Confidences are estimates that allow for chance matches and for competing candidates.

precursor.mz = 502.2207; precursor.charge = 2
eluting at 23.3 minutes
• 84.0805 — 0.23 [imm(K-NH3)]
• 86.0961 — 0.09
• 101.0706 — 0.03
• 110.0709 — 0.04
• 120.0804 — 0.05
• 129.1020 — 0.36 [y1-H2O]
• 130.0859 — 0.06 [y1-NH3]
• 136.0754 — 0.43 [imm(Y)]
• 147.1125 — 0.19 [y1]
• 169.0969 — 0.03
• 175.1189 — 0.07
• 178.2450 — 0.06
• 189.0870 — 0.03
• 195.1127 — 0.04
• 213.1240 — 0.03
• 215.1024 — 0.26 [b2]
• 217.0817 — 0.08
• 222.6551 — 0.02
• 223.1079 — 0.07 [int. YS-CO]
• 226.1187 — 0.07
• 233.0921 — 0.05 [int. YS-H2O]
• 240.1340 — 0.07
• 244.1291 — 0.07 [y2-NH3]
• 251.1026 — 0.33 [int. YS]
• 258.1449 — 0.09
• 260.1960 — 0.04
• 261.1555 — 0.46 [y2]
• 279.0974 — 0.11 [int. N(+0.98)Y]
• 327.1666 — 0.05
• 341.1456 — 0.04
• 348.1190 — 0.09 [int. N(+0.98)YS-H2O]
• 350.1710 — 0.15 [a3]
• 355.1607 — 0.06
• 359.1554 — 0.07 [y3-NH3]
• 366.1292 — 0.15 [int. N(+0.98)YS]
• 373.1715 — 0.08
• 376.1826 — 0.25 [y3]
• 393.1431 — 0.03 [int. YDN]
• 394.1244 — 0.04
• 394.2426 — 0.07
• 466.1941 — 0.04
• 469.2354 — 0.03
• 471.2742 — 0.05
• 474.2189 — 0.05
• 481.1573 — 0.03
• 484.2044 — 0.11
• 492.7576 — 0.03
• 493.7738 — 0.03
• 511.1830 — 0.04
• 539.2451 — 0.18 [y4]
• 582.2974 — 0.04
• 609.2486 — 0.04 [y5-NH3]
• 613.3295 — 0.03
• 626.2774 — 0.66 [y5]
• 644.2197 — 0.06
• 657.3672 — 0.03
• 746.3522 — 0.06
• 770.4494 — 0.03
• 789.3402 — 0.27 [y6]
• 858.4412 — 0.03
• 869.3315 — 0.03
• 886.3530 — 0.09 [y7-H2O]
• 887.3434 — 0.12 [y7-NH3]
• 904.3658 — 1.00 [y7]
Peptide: VN(+0.98)YSYDNK (confidence 99%)
Modified residues: deamidation on N2 | Theoretical neutral mass: 1002.4294 Da | Backbone bonds with an ion: 7 of 7 | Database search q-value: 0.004 | Precursor neutral mass: 1002.427 Da | Stretches of unproven order: none

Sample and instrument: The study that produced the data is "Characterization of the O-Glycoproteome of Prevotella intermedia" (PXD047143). Biological source: Prevotella intermedia ATCC 25611 = DSM 20706. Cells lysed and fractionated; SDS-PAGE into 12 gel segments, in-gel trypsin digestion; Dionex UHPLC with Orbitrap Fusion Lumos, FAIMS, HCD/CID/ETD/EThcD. Experimental condition: strain: ATCC 25611. Proteins were digested with trypsin. Spectra were acquired on Orbitrap Fusion Lumos.